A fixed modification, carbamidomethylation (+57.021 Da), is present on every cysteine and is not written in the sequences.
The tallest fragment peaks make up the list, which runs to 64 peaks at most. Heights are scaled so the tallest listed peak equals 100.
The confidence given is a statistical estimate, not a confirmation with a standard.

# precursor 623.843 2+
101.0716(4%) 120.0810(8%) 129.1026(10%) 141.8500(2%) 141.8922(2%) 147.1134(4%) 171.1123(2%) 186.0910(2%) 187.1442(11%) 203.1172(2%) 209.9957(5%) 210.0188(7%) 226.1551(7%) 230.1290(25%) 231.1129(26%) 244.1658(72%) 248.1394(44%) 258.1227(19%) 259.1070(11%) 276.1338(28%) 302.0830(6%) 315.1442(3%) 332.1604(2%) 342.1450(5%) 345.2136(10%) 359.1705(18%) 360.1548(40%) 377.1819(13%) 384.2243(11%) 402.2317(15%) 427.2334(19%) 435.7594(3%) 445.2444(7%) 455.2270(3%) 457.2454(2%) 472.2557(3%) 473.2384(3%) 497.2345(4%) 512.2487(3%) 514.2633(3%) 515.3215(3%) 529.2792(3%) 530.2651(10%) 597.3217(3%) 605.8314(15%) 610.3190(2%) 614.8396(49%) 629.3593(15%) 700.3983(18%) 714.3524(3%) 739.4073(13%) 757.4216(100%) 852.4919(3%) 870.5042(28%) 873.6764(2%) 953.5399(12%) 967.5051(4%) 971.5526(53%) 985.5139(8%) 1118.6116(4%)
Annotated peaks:
  147.1134 y1
  244.1658 y2
  345.2136 y3
  402.2317 y4
  515.3215 y5
  629.3593 y6
  700.3983 y7
  757.4216 y8
  870.5042 y9
  435.7594 y9^2+
  971.5526 y10
  1118.6116 y11
  276.1338 b2
  377.1819 b3
  129.1026 y1-18
  226.1551 y2-18
  384.2243 y4-18
  739.4073 y8-18
  852.4919 y9-18
  953.5399 y10-18
  258.1227 b2-18
  259.1070 b2-17
  359.1705 b3-18
  360.1548 b3-17
  472.2557 b4-18
  473.2384 b4-17
  529.2792 b5-18
  530.2651 b5-17
  714.3524 b7-18
  985.5139 b10-18
  101.0716 a1
  248.1394 a2
  614.8396 prec-18^2+
  171.1123 internal LG
  120.0810 Imm-F
Candidate sequences:
* QFTLGANIGTPK (confidence 99%)
Chemical formula: C56H91N15O17; Intensity explained: 80%; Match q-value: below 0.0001; Protein: Phosphoenolpyruvate-protein phosphotransferase (BSQ49_08745, A0A3Q8CYZ1); Neutral mass: 1245.671 Da; Order not shown by the fragments: none

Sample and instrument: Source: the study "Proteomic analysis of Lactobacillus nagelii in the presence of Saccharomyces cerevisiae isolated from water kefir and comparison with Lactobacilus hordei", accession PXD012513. Sample details: organism: Liquorilactobacillus hordei; strain: TMW 1.1822; material: whole culture cells; treatment: none (single culture); time: 10 hour; medium: water kefir medium. Digestion enzyme: trypsin. Instrument: Q Exactive HF (fragmentation by HCD).